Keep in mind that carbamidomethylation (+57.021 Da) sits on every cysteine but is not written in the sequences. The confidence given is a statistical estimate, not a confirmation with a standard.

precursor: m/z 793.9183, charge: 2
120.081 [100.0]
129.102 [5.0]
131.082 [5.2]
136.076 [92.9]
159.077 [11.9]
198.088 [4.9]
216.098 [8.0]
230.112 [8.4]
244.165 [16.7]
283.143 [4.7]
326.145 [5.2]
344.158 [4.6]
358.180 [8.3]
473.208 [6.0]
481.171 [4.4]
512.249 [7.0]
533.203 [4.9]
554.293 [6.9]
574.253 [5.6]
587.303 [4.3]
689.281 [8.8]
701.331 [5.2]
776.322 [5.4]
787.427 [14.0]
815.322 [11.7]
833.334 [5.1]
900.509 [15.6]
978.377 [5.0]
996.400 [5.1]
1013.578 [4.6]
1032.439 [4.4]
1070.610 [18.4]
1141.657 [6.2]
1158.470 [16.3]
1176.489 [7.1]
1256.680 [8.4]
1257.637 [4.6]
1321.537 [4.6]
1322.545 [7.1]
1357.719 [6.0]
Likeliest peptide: SAATDAGLISLLDDPK
Estimated probability: 99%
PTMs: none | Precursor error: +1.3 ppm | Matched intensity: 27% | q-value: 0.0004 | Observed mass: 1585.822 Da | Order taken from the database: S1-A2, S10-L11, L12-D14, P15-K16
Identified fragments: y2 = 244.165, y5 = 587.303, y7 = 787.427, y8 = 900.509, y9 = 1013.578, y10 = 1070.610, y11 = 1141.657, y12 = 1256.680, y13 = 1357.719, b2 = 159.077, b3 = 230.112, b7 = 574.253, y1-H2O = 129.102, a2 = 131.082

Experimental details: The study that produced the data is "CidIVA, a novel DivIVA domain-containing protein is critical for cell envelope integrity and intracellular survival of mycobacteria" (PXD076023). FLAG immunoprecipitation from cell lysates; reduction with TCEP, alkylation with iodoacetamide, trypsin digestion 16 h at 37 °C, C18 cleanup; LC-MS/MS on Orbitrap, Proteome Discoverer results. Recorded for this sample: organism: Mycobacterium smegmatis; material: cell lysate immunoprecipitate; treatment: anti-FLAG pull-down; time: 12 h growth. For digestion, trypsin was used. Peptides were fragmented with HCD and the spectra were recorded on orbitrap.